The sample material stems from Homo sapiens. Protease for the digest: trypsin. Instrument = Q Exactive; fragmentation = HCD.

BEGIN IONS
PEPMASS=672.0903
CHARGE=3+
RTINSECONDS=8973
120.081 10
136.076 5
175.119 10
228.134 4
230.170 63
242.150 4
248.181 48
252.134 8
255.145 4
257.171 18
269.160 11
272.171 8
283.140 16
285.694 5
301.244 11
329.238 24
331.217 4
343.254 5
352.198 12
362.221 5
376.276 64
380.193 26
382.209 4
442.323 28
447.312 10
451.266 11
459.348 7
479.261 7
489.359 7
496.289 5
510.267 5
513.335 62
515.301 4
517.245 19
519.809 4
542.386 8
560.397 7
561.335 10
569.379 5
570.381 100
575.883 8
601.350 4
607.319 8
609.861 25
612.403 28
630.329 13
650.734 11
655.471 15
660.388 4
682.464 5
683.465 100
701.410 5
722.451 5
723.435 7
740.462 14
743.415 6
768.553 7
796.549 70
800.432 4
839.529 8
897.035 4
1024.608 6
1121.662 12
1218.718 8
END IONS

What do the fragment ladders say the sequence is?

The precursor ion (m/z 672.0903, charge 3+) has a neutral mass of 2013.249 Da.

The y series goes from the C-terminus, and its starting value is water plus a proton (19.018):
y1 376.276: +357.258 = K(+229.16)
y2 513.335: +137.059 = H
y3 612.403: +99.068 = V
y4 740.462: +128.059 = Q
y5 839.529: +99.067 = V
y7 1024.608: +185.079 = a gap, perhaps A + N, or G + Q
y8 1121.662: +97.054 = P
y9 1218.718: +97.056 = P
Last y -> MH+ (whole peptide): 795.54 = residues left unassigned

The b series is read from the N-terminus and starts from a proton (1.007):
b1 329.238: +328.231 = V with the terminal +229.16
b2 442.323: +113.085 = L/I
b3 570.381: +128.058 = Q
b4 683.465: +113.084 = L/I
b5 796.549: +113.084 = L/I

Partial sequence: [TMT6plex]-VLQLLPP(185.079 Da)VQVHK[TMT6plex]. I and L are not distinguished.

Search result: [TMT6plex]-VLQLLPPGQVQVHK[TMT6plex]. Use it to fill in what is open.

GQ weighs 185.080, for the gap of 185.079.
Its calculated mass is 2013.250 Da, and the precursor gives 2013.249.

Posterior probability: 0.99
Fragment ions:
376.276  y1 +K[TMT6plex]
513.335  y2 +H
257.171  y2++
612.403  y3 +V
740.462  y4 +Q
839.529  y5 +V
1024.608  y7 +GQ
1121.662  y8 +P
561.335  y8++
1218.718  y9 +P
609.861  y9++
329.238  b1 +[TMT6plex]-V
442.323  b2 +L
570.381  b3 +Q
683.465  b4 +L
796.549  b5 +L
722.451  y4-H2O
723.435  y4-NH3
362.221  y4-NH3++
601.350  y9-NH3++
301.244  a1
542.386  a3
655.471  a4
768.553  a5
228.134  internal QV
242.150  internal LQ
252.134  internal PPG
283.140  internal PGQ
380.193  internal PPGQ
382.209  internal PGQV
479.261  internal PPGQV
510.267  internal PGQVQ
607.319  internal PPGQVQ
230.170  intact tag